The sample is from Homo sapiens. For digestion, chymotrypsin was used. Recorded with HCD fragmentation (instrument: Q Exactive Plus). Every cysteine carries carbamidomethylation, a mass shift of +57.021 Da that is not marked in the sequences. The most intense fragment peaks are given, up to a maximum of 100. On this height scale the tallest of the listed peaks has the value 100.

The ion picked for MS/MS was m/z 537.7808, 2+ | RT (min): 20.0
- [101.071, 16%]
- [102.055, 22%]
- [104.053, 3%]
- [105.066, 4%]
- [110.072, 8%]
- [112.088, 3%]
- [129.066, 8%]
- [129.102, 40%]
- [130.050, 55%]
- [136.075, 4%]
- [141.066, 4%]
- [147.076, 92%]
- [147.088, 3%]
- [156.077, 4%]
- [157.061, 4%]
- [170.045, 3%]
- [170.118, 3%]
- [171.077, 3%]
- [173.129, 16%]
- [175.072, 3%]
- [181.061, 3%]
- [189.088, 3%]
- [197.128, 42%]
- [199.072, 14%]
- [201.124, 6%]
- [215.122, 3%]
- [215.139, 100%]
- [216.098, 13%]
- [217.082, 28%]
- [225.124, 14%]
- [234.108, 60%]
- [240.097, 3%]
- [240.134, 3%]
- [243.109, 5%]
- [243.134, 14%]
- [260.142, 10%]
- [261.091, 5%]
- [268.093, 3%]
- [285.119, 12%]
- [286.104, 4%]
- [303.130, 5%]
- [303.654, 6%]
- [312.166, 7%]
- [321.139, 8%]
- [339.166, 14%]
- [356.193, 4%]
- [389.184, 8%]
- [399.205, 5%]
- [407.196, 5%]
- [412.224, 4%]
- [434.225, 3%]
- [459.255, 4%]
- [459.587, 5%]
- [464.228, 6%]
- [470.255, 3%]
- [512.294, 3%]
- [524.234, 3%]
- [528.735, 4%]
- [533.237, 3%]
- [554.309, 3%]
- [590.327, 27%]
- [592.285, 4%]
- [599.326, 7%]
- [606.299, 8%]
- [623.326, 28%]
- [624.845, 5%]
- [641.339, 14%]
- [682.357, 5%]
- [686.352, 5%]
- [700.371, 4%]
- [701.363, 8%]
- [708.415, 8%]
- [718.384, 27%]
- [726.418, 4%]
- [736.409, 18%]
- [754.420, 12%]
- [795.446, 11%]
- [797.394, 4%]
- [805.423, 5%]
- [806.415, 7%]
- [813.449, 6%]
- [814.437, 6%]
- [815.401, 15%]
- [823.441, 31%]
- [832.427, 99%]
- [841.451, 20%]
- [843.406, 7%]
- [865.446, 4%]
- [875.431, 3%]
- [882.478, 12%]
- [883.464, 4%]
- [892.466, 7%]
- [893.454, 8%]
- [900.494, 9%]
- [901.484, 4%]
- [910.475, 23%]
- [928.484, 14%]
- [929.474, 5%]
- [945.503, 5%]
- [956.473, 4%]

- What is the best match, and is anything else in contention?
  ELNQRLSSQ - 99%

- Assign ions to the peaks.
  101.071 imm Q, 102.055 a1+, 112.088 imm R-NH3, 129.066 y1-H2O+, 130.050 y1-NH3+, 147.076 y1+, 157.061 internal SS-H2O, 173.129 internal LS-CO, 175.072 internal SS, 201.124 internal LS, 215.139 a2+, 216.098 y2-H2O+, 217.082 y2-NH3+, 225.124 b2-H2O+, 234.108 y2+, 243.109 internal NQ, 243.134 b2+, 303.130 y3-H2O+, 312.166 b5-H2O++, 321.139 y3+, 339.166 b3-H2O+, 356.193 internal LNQ, 412.224 b7-H2O++, 434.225 y4+, 512.294 internal LNQR, 590.327 y5+, 623.326 b5-H2O+, 641.339 b5+, 700.371 y6-H2O+, 701.363 y6-NH3+, 718.384 y6+, 736.409 b6-H2O+, 754.420 b6+, 815.401 y7-NH3+, 823.441 b7-H2O+, 832.427 y7+, 841.451 b7+, 900.494 a8+, 910.475 b8-H2O+, 928.484 b8+, 945.503 y8+